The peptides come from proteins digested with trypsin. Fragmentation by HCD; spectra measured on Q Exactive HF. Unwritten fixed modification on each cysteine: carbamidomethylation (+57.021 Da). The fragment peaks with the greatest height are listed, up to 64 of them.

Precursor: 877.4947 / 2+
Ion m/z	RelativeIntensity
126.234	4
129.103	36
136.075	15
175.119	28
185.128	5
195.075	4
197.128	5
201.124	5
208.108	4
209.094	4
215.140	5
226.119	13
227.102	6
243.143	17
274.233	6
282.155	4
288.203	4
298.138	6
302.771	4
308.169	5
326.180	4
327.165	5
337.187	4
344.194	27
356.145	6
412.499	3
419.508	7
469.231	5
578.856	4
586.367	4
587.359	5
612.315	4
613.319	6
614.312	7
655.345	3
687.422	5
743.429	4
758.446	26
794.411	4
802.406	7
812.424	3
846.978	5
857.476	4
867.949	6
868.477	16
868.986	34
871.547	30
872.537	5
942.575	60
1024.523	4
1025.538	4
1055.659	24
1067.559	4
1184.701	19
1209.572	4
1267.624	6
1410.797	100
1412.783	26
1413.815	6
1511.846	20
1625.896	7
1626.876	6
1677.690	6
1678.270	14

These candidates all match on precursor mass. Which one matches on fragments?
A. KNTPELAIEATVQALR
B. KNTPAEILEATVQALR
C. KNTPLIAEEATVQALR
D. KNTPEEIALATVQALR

D.

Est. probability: 0.99
What each peak is: 175.119 is y1, 288.203 is y2, 586.367 is y5, 687.422 is y6, 758.446 is y7, 871.547 is y8, 942.575 is y9, 1055.659 is y10, 1184.701 is y11, 1410.797 is y13, 1511.846 is y14, 1625.896 is y15, 243.143 is b2, 344.194 is b3, 812.424 is b7, 1067.559 is b10, 226.119 is b2-17, 326.180 is b3-18, 327.165 is b3-17, 794.411 is b7-18, 868.477 is prec-18^2+, 868.986 is prec-17^2+, 185.128 is int(IA), 201.124 is int(TV), 209.094 is int(PE-18), 227.102 is int(PE), 356.145 is int(PEE), 469.231 is int(PEEI)